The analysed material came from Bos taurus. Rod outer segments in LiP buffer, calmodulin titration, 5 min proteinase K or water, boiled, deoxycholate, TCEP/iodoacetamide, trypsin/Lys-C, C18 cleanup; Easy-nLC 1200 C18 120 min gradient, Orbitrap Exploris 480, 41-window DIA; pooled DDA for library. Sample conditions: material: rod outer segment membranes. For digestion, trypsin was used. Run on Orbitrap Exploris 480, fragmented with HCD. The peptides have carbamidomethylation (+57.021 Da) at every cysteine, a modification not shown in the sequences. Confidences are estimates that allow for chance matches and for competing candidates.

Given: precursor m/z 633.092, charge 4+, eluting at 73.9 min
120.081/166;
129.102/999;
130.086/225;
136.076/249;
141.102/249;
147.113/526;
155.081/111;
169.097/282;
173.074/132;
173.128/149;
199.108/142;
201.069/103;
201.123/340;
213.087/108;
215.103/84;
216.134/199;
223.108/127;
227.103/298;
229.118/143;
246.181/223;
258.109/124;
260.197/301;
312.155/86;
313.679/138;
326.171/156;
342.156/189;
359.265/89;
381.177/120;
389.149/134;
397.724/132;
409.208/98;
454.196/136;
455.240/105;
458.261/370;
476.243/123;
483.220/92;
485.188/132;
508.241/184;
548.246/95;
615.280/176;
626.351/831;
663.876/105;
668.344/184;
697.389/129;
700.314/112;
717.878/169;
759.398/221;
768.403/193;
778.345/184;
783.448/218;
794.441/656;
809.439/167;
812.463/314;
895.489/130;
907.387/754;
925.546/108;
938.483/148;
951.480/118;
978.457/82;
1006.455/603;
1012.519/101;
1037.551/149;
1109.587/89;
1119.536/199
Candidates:
#1 SKPEEEPAKLPEVTVTPAPAPDVK (prob. 99%)
Chemical formula: C113H185N27O38; Calculated mass: 2528.3374 Da; Intensity explained: 45%; Cleavages seen: 13 of 23; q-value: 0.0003; Species: Bos taurus; Order taken from the database: S1-K2, P3-E6, P7-L10, P11-E12, P19-A20, P21-D22
Fragment matches:
y(1)-H2O: 129.102
y(1)-NH3: 130.086
y(1): 147.113
b(2)-NH3: 199.108
b(2): 216.134
y(2): 246.181
int. PDV: 312.155
y(6)^2: 313.679
int. PEV: 326.171
int. PAPD: 381.177
y(8)^2: 397.724
y(4): 458.261
int. PEEE: 485.188
y(6): 626.351
b(12)^2: 668.344
y(7): 697.389
b(6): 700.314
b(13)^2: 717.878
b(14)-H2O^2: 759.398
b(14)^2: 768.403
y(8): 794.441
y(9): 895.489
b(10): 1109.587